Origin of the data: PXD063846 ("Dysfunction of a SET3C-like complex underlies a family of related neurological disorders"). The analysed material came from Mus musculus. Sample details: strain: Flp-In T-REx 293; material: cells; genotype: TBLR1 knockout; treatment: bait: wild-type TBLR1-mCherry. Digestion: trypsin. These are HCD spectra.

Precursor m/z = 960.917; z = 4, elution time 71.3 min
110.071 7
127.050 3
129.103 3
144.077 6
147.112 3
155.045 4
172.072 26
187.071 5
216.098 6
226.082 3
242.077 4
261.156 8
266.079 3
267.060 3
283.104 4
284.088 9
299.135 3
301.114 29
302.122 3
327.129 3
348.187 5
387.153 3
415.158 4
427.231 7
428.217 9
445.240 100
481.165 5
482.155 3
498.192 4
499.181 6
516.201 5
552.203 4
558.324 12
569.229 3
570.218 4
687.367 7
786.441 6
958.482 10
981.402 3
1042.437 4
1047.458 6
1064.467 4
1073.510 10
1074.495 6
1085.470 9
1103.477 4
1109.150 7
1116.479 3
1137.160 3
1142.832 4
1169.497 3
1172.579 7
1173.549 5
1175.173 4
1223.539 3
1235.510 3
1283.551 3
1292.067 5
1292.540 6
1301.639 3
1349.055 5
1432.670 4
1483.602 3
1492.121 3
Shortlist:
#1 NGENTANGEENGAHTIANNHTDM[+15.9949]MEVDGDVEIPSNK	medium, 80%
#2 NGENTANGEENGAHTIANNHTDMM[+15.9949]EVDGDVEIPSNK	very low, 20%
Same sequence; the site is what is uncertain.
Organism: Mus musculus
Neutral mass: 3839.639 Da
Identified fragments (top candidate): {"H immonium": 110.071, "y1-18": 129.103, "a2": 144.077, "y1": 147.112, "b2-17": 155.045, "b2": 172.072, "int GE": 187.071, "int NT": 216.098, "y2": 261.156, "b3-18": 283.104, "b3-17": 284.088, "int PSN": 299.135, "b3": 301.114, "y3": 348.187, "int VDGD": 387.153, "b4": 415.158, "y4-18": 427.231, "y4-17": 428.217, "y4": 445.240, "b5-18": 498.192, "b5-17": 499.181, "b5": 516.201, "y5": 558.324, "b6-18": 569.229, "b6-17": 570.218, "y6": 687.367, "y7": 786.441, "y9": 958.482, "y29(3+)": 1047.458, "y10": 1073.510, "y30(3+)": 1085.470, "y31(3+)": 1109.150, "y20(2+)": 1116.479, "y32(3+)": 1142.832, "y11": 1172.579, "y22(2+)": 1223.539, "y23-17(2+)": 1283.551, "y23(2+)": 1292.067, "y13": 1432.670}